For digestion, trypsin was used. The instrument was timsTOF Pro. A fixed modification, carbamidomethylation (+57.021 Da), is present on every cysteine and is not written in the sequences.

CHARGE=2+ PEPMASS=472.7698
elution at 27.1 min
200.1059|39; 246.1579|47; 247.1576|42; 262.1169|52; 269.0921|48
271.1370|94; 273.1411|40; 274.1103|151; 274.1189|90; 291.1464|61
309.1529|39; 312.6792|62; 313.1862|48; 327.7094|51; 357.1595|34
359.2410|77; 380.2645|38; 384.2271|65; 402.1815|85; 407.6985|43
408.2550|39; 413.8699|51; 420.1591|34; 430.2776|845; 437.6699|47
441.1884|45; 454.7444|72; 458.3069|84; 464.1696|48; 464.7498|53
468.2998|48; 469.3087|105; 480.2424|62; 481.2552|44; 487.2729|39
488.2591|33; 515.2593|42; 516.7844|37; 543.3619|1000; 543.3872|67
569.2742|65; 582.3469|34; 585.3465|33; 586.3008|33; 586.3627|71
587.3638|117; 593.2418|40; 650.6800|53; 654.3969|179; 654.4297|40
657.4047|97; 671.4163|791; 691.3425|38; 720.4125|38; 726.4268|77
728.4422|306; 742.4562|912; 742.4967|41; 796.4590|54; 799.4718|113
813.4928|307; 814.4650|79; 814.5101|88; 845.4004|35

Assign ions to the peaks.
y2	246.1579
y3	359.2410
y4	430.2776
y5	543.3619
y6	671.4163
y7	742.4562
y8	813.4928
b3	274.1189
b4	402.1815
b5	515.2593
b6	586.3008
y6-NH3	654.3969
y8-NH3	796.4590
b6-NH3	569.2742
a5	487.2729
internal-AQI	313.1862

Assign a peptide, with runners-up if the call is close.
MAAQIALAR (very strong, 99%)

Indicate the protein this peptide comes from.
Membrane-bound lytic murein transglycosylase B (CCNA_03431, A0A0H3CBK3), residues 374 to 382.

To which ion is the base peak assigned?
m/z 543.3619 is labelled y5, which refers to the last 5 residues (IALAR), charge 1+.

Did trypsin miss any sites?
No.

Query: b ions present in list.
b3, b4, b5 and b6.